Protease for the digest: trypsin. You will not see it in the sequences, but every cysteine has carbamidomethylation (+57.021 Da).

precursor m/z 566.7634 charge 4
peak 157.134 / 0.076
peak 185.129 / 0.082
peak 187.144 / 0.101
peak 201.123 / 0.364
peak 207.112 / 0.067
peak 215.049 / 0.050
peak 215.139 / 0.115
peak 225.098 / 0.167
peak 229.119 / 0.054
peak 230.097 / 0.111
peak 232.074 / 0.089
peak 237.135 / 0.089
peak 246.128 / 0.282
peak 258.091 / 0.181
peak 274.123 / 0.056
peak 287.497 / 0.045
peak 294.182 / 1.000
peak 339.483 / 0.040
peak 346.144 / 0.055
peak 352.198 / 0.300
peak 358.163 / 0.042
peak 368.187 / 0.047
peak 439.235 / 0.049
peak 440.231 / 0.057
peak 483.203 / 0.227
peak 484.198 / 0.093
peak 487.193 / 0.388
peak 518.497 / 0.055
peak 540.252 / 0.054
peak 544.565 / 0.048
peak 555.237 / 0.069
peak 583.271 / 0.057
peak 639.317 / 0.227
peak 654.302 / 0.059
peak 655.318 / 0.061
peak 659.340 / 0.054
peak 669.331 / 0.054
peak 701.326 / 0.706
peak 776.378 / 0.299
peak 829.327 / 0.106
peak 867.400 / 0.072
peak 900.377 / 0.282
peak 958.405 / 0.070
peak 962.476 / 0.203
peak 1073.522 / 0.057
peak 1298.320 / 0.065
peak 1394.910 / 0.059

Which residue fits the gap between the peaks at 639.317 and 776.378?
A difference of 137.061 is observed; it matches histidine (H), residue mass 137.059.

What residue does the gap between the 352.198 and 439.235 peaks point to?
A difference of 87.037 is observed; it matches serine (S), residue mass 87.032.

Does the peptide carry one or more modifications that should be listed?
Modifications to report: none.

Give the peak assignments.
- 294.182: y2
- 540.252: y4
- 639.317: y5
- 776.378: y6
- 962.476: y8
- 215.139: b2
- 352.198: b3
- 439.235: b4
- 701.326: b6
- 958.405: b8
- 187.144: a2
- 157.134: internal IA-CO
- 185.129: internal IA
- 225.098: internal HS
- 230.097: internal PC-CO
- 232.074: internal AC
- 237.135: internal VH
- 246.128: internal CI-CO
- 258.091: internal PC
- 274.123: internal CI
- 346.144: internal VMD
- 483.203: internal HVMD
- 484.198: internal CSVH
- 487.193: internal HSFD

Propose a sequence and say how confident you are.
TIHSFDPCIACSVHVMDFK (near certain)

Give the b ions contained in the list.
b2, b3, b4, b6 and b8.

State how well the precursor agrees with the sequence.
Calculated m/z 566.7629 implies an error of +0.9 ppm.

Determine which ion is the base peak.
The ion observed at m/z 294.182 is y2. It represents the last 2 residues (FK), charge 1+.